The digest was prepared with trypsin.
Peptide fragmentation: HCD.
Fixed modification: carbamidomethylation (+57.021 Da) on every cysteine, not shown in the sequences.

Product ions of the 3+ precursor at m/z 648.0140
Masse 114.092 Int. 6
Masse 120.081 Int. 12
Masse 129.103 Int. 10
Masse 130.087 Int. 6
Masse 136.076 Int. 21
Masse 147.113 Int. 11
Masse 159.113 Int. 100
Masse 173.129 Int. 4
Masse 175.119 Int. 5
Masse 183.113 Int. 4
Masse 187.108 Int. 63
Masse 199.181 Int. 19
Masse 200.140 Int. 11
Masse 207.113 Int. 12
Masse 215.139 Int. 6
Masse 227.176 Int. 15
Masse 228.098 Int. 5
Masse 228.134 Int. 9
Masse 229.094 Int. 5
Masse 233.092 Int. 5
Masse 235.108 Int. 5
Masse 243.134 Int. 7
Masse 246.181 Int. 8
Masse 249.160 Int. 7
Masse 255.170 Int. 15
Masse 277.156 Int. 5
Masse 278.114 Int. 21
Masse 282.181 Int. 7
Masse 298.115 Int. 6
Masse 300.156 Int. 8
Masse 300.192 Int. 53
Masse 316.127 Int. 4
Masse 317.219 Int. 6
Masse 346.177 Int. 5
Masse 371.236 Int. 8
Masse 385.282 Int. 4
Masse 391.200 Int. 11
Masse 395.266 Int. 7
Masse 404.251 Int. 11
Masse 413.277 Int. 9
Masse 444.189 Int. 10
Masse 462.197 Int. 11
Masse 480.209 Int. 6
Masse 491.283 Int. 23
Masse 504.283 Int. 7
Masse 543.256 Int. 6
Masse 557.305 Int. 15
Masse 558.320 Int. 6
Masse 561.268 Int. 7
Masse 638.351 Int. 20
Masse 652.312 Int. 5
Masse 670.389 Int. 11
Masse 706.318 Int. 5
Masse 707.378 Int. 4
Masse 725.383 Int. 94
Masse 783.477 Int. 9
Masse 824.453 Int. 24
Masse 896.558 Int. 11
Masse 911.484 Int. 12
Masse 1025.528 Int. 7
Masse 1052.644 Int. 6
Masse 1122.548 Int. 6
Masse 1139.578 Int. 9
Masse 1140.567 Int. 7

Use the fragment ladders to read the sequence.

Precursor m/z 648.0140, charge 3+, neutral mass 1941.020 Da.

y series, read from the C-terminus, beginning at water plus a proton (19.018):
y1 147.113: +128.095 = K
y2 246.181: +99.068 = V
y3 317.219: +71.038 = A
y4 404.251: +87.032 = S
y5 491.283: +87.032 = S
y6 638.351: +147.068 = F
y7 725.383: +87.032 = S
y8 824.453: +99.070 = V
y9 911.484: +87.031 = S
y10 1025.528: +114.044 = N
y11 1139.578: +114.050 = N
Gap between the last y ion and the whole peptide (MH+): 802.45 = a gap that this step does not resolve

b ladder (N-terminus first), start = proton (1.007):
b2 187.108: +186.101 = a gap consistent with S + V
b3 300.192: +113.084 = L/I
b4 413.277: +113.085 = L/I

b 413.277 plus y 1139.578 differs from the neutral mass plus two protons by 390.18 = a gap that this step does not resolve

The steps fix <186.101>LL<390.18>NNSVSFSSAVK, where a mass stands for residues that they leave open. L stands for leucine or isoleucine, which have the same mass.

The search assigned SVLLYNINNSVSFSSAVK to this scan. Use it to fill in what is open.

Gap 186.101 -> SV (186.100)
Gap 390.18 -> YNI (390.190)
Calculated mass 1941.021 Da; observed 1941.020 Da.

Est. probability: 99%
Annotated peaks:
120.08,imm. F
129.10,y(1)-H2O
130.09,y(1)-NH3
136.08,imm. Y
147.11,y(1)
159.11,y(3)++
187.11,b(2)
199.18,internal LL-CO
200.14,internal NI-CO
207.11,internal SF-CO
227.18,internal LL
228.13,internal NI
229.09,internal NN
235.11,internal SF
246.18,y(2)
249.16,internal LY-CO
277.16,internal LY
278.11,internal YN
282.18,b(3)-H2O
298.12,internal NNS-H2O
300.19,b(3)
316.13,internal NNS
317.22,y(3)
385.28,a(4)
391.20,internal LYN
395.27,b(4)-H2O
404.25,y(4)
413.28,b(4)
491.28,y(5)
504.28,internal LLYN
638.35,y(6)
707.38,y(7)-H2O
725.38,y(7)
824.45,y(8)
911.48,y(9)
1025.53,y(10)
1122.55,y(11)-NH3
1139.58,y(11)